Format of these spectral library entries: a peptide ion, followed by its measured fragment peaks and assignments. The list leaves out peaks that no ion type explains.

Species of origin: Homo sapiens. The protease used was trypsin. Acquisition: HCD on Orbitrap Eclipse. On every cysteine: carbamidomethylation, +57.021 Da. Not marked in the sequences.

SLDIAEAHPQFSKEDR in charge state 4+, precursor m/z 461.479
120.081	13	imm. F
173.128	91	a2
175.118	29	y1
201.123	100	b2
229.118	9	int LD
235.119	16	int HP
290.144	10	y2
409.180	12	int AEAH
503.753	17	y8++
563.273	9	y9-H2O++
572.279	8	y9++
607.798	11	y10++
672.324	8	y11++
672.821	11	y11++ isotope
707.837	58	y12++
781.389	12	y6
1006.490	72	y8
Estimated confidence: confident

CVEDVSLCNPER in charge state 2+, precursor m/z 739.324
175.118	28	y1
187.105	17	int VS
232.111	100	a2
260.104	30	b2
504.175	27	b4
675.284	25	y5
788.371	30	y6
875.414	59	y7
974.467	36	y8
1089.495	31	y9
1218.528	77	y10
Estimated confidence: confident